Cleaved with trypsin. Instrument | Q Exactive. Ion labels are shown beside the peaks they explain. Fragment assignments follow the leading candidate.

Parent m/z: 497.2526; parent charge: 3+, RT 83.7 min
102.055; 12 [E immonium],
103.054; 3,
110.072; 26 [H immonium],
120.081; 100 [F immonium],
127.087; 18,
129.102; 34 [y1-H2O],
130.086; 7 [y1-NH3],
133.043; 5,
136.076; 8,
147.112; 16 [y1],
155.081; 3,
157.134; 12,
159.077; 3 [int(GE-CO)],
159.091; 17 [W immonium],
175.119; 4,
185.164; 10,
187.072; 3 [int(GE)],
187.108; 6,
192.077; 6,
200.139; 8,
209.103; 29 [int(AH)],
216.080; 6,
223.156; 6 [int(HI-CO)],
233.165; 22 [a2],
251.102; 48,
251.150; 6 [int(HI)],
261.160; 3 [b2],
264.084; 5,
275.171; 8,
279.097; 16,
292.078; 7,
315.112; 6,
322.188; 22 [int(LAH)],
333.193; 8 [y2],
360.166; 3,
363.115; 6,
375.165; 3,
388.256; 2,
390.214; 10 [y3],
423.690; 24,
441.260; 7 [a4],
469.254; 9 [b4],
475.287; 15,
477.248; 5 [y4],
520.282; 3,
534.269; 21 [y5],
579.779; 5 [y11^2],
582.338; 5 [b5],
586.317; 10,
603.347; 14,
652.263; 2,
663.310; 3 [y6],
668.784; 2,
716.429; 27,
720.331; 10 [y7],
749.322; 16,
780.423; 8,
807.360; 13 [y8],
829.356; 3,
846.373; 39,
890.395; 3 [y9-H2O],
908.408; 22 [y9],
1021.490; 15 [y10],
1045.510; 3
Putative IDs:
  FLAHITSGEGSGWK (confident, 99%)
Molecular formula: C68H100N18O20 | Calculated mass: 1488.7361 Da | Precursor mass error: -0.1 ppm | Explained intensity: 55% | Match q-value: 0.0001